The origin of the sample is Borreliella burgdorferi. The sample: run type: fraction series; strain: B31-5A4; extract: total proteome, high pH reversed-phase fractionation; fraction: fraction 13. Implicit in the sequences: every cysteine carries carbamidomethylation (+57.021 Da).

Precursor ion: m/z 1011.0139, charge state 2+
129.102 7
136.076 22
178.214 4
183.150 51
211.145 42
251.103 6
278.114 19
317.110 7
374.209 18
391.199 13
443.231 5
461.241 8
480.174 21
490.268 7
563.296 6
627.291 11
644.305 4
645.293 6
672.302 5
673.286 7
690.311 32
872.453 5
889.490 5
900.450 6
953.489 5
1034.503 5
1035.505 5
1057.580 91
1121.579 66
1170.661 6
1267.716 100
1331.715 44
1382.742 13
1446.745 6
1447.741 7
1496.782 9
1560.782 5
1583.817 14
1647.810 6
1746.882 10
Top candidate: not identified